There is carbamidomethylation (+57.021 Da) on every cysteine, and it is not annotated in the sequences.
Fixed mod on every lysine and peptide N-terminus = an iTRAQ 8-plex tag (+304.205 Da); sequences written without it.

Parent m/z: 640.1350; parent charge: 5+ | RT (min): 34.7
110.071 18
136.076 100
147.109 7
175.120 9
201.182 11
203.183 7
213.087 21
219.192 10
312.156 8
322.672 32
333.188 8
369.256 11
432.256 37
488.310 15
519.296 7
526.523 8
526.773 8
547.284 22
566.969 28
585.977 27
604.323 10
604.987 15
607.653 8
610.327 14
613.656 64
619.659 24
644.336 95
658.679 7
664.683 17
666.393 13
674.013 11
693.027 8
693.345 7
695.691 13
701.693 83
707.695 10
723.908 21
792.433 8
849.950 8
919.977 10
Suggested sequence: KTHIQDN(+0.98)HDGTYTVAYVPDVTGR
Assignment confidence: high
Mods: deamidation on N7
Elemental formula: C126[13C]14H218N38[15N]2O45
Calculated mass: 3195.6410 Da
Matched intensity: 64%
Cleavages seen: 15 of 22
Precursor neutral mass: 3195.639 Da
Assignments: imm H (110.07), imm Y (136.08), y1 (175.12), internal-PD (213.09), internal-VPD (312.16), y6^2 (322.67), y3 (333.19), b1^2 (369.26), y4 (432.26), b3^2 (488.31), y5 (547.28), b9^3 (566.97), b10^3 (585.98), b11^3 (619.66), y6 (644.34), b6^2 (666.39), b12^3 (674.01), b13^3 (707.70), b7^2 (723.91), b8^2 (792.43), b9^2 (849.95), b11-18^2 (919.98)

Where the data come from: The origin of the sample is Capra hircus. Conditions of this sample: strain: Anhui white goat; material: ovary; itraq mix: prepubertal and pubertal ovaries. The digest was prepared with trypsin. The instrument in this experiment was Q Exactive HF.